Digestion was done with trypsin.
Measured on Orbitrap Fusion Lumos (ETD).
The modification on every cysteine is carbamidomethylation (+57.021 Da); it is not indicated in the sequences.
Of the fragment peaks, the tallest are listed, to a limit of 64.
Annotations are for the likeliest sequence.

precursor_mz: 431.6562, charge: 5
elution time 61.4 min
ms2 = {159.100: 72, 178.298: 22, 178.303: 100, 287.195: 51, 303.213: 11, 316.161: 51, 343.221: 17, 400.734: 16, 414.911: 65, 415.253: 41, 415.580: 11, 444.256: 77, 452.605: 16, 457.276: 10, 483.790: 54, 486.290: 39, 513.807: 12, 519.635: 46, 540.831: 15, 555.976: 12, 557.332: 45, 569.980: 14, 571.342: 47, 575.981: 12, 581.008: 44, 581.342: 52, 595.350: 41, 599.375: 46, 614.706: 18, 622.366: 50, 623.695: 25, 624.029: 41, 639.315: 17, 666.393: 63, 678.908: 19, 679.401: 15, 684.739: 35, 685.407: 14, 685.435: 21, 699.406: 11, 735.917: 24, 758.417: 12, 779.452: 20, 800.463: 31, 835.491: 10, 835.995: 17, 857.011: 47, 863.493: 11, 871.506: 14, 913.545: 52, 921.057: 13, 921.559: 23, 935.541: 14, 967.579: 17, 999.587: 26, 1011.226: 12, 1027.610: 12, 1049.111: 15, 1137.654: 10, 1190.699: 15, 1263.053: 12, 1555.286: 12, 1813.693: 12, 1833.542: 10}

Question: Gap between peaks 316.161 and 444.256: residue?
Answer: Observed difference: 128.095. Matching residue: lysine (K). Residue mass: 128.095.

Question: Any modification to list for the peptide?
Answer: None to report.

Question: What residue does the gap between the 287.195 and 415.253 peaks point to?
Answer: A residue mass of 128.059, that of glutamine (Q), matches the observed gap of 128.058.

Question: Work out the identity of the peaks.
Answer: y2 at 303.213, z1 at 159.100, z2 at 287.195, z3 at 415.253, z4 at 486.290, z5 at 599.375, z8²⁺ at 483.790, z10³⁺ at 414.911, z11³⁺ at 452.605, z12²⁺ at 735.917, z14³⁺ at 571.342, c3 at 316.161, c4 at 444.256, c6 at 685.435, c6²⁺ at 343.221, c7 at 800.463, c7²⁺ at 400.734, c8 at 913.545, c8²⁺ at 457.276, c10²⁺ at 595.350, c13³⁺ at 519.635, c14²⁺ at 835.491, c15³⁺ at 581.008, c16³⁺ at 623.695, c17³⁺ at 666.393, z8+H at 967.579, c15³⁺ isotope at 581.342, c16³⁺ isotope at 624.029, c14²⁺ isotope at 835.995

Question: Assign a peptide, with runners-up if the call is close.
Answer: SNPKLKDLYIRPNIAQKR
Confidence in the match: almost certain

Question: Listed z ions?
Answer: z1, z2, z3, z4, z5, z8, z10, z11, z12 and z14.

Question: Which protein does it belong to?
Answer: FACT complex subunit SPT16 (SUPT16H, Q9Y5B9), residues 658 to 675.

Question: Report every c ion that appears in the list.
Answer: c3, c4, c6, c7, c8, c10, c13, c14, c15, c16 and c17.

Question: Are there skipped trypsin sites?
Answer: The missed-cleavage count is 3, with no cut after K4, K6 and K17.